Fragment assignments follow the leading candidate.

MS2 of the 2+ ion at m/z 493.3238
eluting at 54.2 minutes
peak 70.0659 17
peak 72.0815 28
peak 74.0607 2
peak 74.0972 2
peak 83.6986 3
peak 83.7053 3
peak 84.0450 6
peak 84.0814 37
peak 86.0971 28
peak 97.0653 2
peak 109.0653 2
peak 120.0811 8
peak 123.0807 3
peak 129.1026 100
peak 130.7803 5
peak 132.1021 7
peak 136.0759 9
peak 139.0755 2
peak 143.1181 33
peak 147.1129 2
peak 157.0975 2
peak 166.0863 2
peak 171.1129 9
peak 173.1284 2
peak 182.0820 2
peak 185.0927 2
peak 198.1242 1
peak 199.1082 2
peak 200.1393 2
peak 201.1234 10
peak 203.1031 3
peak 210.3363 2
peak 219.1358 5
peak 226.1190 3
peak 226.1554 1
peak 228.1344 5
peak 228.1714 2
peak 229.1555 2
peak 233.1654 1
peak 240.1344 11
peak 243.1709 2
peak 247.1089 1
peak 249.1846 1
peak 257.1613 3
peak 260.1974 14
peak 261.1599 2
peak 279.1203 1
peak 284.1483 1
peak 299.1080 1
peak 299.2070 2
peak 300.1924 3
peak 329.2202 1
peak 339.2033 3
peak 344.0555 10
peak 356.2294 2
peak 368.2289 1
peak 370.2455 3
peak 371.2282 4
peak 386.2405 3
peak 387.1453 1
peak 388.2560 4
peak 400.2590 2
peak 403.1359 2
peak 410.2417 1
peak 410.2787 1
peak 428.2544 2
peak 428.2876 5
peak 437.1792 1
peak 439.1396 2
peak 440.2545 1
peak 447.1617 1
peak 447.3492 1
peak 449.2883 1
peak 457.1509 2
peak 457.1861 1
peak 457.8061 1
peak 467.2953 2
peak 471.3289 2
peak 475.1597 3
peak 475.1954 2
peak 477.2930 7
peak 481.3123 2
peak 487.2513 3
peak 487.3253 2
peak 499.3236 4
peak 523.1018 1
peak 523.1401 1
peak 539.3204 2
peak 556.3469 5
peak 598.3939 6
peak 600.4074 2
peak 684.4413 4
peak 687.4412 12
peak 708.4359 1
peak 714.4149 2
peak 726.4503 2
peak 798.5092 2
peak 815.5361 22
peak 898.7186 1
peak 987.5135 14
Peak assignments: 72.0815 -> imm. V, 84.0450 -> imm. Q-NH3, 84.0814 -> imm. K-NH3, 86.0971 -> imm. L/I, 132.1021 -> y_1, 143.1181 -> a_2, 171.1129 -> b_2, 243.1709 -> y_2-NH3, 260.1974 -> y_2, 299.2070 -> b_3, 300.1924 -> SLV internal, 329.2202 -> KSL internal, 356.2294 -> VQK internal, 368.2289 -> b_4-H2O, 370.2455 -> y_3-H2O, 371.2282 -> y_3-NH3, 386.2405 -> b_4, 388.2560 -> y_3, 428.2544 -> SLVQ internal, 428.2876 -> VKSL internal, 449.2883 -> y_8-NH3²⁺, 457.8061 -> y_8²⁺, 471.3289 -> a_5, 481.3123 -> b_5-H2O, 487.3253 -> y_4, 499.3236 -> b_5, 598.3939 -> b_6, 600.4074 -> y_5, 687.4412 -> y_6, 708.4359 -> b_7-H2O, 726.4503 -> b_7, 798.5092 -> y_7-NH3, 815.5361 -> y_7
Possible identities: {"AVKSLVQKL": 0.99}
Chemical formula: C45H84N12O12
Calculated monoisotopic mass: 984.6332 Da
Matched intensity: 45%
Cleavages seen: 8 of 8
Residues the ladder does not order: none

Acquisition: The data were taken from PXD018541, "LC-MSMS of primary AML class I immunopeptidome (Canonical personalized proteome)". The sample was sourced from Homo sapiens. The sample: material: leukemic blasts; clinical group: acute myeloid leukemia; extract: MHC class I peptides. Measurement was carried out with no protease digestion. The spectra were recorded on Q Exactive HF.